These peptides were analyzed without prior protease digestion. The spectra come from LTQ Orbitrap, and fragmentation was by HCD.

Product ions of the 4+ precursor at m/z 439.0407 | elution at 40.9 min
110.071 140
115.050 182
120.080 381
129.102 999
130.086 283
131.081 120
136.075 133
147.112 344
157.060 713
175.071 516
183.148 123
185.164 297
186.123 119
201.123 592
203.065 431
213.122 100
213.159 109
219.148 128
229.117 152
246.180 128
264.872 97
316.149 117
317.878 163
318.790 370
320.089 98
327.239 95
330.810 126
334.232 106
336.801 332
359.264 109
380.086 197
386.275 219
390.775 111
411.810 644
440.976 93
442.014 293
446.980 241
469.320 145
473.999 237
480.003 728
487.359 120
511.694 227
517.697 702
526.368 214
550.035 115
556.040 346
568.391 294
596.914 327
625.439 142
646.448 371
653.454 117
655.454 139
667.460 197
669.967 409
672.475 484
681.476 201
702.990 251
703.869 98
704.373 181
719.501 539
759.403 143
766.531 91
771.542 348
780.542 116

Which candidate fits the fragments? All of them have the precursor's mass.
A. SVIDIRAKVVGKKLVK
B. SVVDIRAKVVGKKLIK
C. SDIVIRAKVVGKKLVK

C, SDIVIRAKVVGKKLVK.

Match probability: 99%
Ion assignments:
129.102: y1-H2O+
130.086: y1-NH3+
147.112: y1+
175.071: a2+
203.065: b2+
246.180: y2+
316.149: b3+
327.239: int(KVV)
359.264: y3+
386.275: y7++
446.980: y12+++
469.320: int(IRAK)
480.003: y13+++
487.359: y4+
517.697: y14+++
556.040: y15+++
655.454: y6-NH3+
669.967: y12++
672.475: y6+
719.501: y13++
771.542: y7+